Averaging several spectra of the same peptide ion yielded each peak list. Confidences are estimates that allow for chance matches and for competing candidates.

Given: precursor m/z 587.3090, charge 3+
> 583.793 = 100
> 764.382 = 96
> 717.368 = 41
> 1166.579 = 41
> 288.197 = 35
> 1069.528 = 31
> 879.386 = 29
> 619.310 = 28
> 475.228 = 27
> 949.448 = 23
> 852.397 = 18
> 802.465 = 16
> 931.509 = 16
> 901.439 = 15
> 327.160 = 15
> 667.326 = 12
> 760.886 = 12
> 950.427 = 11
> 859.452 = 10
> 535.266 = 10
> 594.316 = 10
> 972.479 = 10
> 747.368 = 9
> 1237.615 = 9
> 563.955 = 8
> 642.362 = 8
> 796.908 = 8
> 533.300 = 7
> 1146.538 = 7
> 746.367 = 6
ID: APASPVAPPAHPTYDLR
Match probability: 0.99
Molecular formula: C80H122N22O23 | Calculated mass: 1758.9053 Da | Residues whose order the peaks leave open: A1-A3, P5-V6, T13-D15, L16-R17
Peak assignments: 288.197 is y2+ | 667.326 is y5+ | 764.382 is y6+ | 901.439 is y7+ | 972.479 is y8+ | 1069.528 is y9+ | 535.266 is y9++ | 1166.579 is y10+ | 583.793 is y10++ | 1237.615 is y11+ | 619.310 is y11++ | 717.368 is y13++ | 760.886 is y14++ | 327.160 is b4+ | 594.316 is b7+ | 859.452 is b10+ | 746.367 is y6-H2O+ | 533.300 is int(PVAPPA)

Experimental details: The sample was obtained from Zea mays. The experiment used CID for fragmentation.